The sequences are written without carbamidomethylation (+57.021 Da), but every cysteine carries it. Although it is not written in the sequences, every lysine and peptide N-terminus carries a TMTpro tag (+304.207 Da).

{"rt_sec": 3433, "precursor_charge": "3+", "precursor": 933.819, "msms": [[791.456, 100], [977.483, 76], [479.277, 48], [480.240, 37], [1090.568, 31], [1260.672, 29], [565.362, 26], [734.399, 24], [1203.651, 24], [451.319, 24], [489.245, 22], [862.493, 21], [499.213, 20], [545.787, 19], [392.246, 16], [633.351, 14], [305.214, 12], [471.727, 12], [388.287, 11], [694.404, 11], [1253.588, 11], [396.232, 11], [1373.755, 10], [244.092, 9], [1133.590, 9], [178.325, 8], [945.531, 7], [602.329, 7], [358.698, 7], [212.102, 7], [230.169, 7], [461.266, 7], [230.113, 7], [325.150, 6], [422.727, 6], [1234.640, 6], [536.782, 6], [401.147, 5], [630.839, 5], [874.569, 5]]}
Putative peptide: SSPGTQDLLGIQTGM(ox)MAPENK
Probability correct: 50%
Alternatives: SSPGTQDLLGIQTGMM(ox)APENK [45%]
The site of the modification is ambiguous.
Protein match: Centrosomal protein of 170 kDa (CEP170, Q5SW79); Protein's organism: Homo sapiens; Observed mass: 2798.435 Da
Fragment assignments (best match):
| m/z | ion |
|---|---|
| 212.102 | internal TQ-H2O |
| 230.113 | internal TQ |
| 244.092 | internal QD |
| 305.214 | tag ion |
| 392.246 | b1 |
| 396.232 | y4²⁺ |
| 451.319 | y1 |
| 461.266 | b2-H2O |
| 479.277 | b2 |
| 499.213 | internal PGTQD |
| 565.362 | y2 |
| 633.351 | b4 |
| 694.404 | y3 |
| 734.399 | b5 |
| 791.456 | y4 |
| 862.493 | y5 |
| 977.483 | b7 |
| 1090.568 | b8 |
| 1133.590 | y8-CH4SO |
| 1203.651 | b9 |
| 1234.640 | y9-CH4SO |
| 1260.672 | b10 |
| 1373.755 | b11 |

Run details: The sample was obtained from Homo sapiens. The study tests whether the multi-kinase inhibitor Regorafenib acts through DHODH inhibition in neuroblastoma. Proteomes of SK-N-BE(2)C cells treated with Regorafenib or DMSO were compared with DHODH shRNA knockdown and LacZ control cells, three biological replicates each. All samples were multiplexed in one TMTpro 18-plex set and fractionated. Sample conditions: strain: SK-N-BE(2)C; material: cells; medium: DMEM with 10% fetal bovine serum; mixed conditions: Regorafenib vs DMSO vehicle, DHODH shRNA knockdown vs LacZ control; fraction: fraction 7. Digestion of the proteins employed trypsin. Peptides were fragmented with HCD and the spectra were recorded on Orbitrap Fusion Lumos.